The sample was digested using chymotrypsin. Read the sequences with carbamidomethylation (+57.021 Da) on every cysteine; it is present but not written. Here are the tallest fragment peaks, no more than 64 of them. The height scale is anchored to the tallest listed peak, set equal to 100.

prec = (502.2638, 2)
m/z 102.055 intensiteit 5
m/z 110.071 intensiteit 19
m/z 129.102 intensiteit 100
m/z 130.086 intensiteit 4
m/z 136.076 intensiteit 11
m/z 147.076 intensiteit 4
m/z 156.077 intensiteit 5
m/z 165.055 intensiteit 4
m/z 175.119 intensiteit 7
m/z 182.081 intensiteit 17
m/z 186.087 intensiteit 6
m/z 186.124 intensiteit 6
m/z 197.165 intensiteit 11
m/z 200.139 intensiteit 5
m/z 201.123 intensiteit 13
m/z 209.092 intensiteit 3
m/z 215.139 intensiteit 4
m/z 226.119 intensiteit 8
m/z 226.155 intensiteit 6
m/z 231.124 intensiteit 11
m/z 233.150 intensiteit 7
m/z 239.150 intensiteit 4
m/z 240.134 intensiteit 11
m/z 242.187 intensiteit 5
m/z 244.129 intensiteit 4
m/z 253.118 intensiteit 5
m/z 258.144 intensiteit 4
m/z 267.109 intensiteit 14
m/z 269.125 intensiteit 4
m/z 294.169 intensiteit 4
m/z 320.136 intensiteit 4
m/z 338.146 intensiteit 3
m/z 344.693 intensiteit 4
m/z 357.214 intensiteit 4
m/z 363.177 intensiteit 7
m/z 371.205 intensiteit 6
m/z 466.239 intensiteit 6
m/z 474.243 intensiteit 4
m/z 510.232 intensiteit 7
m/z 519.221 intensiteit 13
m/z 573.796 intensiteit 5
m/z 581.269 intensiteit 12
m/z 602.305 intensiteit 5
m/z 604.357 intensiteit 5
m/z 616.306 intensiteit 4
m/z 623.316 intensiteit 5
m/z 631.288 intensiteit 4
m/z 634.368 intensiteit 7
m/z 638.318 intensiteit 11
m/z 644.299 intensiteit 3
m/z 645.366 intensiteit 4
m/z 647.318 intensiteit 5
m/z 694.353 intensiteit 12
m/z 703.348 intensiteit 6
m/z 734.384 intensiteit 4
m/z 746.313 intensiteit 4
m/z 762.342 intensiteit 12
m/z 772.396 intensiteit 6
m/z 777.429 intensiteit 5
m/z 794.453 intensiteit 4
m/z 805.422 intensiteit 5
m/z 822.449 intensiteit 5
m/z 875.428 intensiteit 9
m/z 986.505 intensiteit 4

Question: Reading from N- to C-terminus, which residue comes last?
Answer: Tyrosine (Y)

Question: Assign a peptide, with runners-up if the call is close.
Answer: KIDKHEAY [99%]

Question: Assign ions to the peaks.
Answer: {"imm. E": 102.055, "imm. H": 110.071, "imm. Y": 136.076, "y1": 182.081, "b2": 242.187, "y2": 253.118, "internal HEA-H2O": 320.136, "internal HEA": 338.146, "b3": 357.214, "internal KHEA": 466.239, "internal DKHE": 510.232, "y4": 519.221, "b5-H2O": 604.357, "y5": 647.318, "b6-NH3": 734.384, "y6": 762.342, "a7": 794.453, "b7-NH3": 805.422, "b7": 822.449, "y7": 875.428}

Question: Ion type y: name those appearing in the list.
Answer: y1, y2, y4, y5, y6 and y7.

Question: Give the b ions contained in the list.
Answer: b2, b3 and b7.

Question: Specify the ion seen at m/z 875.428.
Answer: m/z 875.428 is due to y7, that is, the last 7 residues (IDKHEAY), charge 1+.

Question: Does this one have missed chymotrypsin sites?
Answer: There are none.